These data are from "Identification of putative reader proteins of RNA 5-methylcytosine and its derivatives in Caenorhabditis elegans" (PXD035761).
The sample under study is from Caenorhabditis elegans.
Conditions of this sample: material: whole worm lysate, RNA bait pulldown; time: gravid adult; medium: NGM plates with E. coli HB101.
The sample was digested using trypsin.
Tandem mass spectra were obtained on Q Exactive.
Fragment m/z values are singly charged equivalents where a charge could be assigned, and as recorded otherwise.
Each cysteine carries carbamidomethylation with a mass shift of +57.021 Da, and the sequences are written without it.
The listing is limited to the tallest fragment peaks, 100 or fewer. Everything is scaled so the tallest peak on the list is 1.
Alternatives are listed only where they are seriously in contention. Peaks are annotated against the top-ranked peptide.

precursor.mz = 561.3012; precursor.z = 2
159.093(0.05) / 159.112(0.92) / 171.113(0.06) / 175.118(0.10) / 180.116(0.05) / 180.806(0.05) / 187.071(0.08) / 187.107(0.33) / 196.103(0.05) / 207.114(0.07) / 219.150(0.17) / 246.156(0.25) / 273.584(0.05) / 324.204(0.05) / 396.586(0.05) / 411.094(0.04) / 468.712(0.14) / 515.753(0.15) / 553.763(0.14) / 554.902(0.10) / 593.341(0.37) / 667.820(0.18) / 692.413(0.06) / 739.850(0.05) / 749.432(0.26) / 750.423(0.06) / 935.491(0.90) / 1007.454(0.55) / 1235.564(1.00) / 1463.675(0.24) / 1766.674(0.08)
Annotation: 175.118 is y_1; 593.341 is y_5; 692.413 is y_6; 749.432 is y_7; 935.491 is y_9; 187.107 is b_2; 159.112 is a_2; 171.113 is int. VA; 187.071 is int. GE
Candidate: SVGEGVFVATR - 99%
PTMs: none
Elemental formula: C49H80N14O16
Precursor mass error: +0.2 ppm
Share of listed intensity explained: 46%
Bonds covered: 5 of 10
Observed mass: 1120.588 Da
Order not shown by the fragments: S1-V2, G3-E4, F7-T10